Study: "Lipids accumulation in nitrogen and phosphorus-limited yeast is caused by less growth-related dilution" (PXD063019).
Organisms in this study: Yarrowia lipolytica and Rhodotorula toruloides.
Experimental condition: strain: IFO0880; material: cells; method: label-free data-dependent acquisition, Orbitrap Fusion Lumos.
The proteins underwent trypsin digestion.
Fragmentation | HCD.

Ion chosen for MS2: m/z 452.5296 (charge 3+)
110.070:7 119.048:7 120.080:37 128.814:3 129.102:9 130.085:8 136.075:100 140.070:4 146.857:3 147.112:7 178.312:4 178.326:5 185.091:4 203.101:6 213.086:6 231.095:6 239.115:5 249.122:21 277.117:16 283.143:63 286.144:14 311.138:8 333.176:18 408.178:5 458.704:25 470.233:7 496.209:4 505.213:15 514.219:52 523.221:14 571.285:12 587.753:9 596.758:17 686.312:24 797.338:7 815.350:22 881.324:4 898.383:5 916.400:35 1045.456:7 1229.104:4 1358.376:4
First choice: YFETEDTHGEK
Assignment confidence: near certain, 99%
Formula: C59H82N14O23; Bond coverage: 9 of 10; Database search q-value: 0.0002; Species: Rhodotorula toruloides
Peak identities: 110.070 Imm-H; 120.080 Imm-F; 129.102 y1-H2O; 130.085 y1-NH3; 136.075 Imm-Y; 147.112 y1; 203.101 ET-CO internal; 213.086 ET-H2O internal; 231.095 ET internal; 239.115 TH internal; 249.122 FE-CO internal; 277.117 FE internal; 283.143 a2; 286.144 y5²⁺; 311.138 b2; 333.176 y3; 408.178 y7²⁺; 458.704 y8²⁺; 470.233 y4; 514.219 y9-H2O²⁺; 523.221 y9²⁺; 571.285 y5; 587.753 y10-H2O²⁺; 596.758 y10²⁺; 686.312 y6; 797.338 y7-H2O; 815.350 y7; 898.383 y8-H2O; 916.400 y8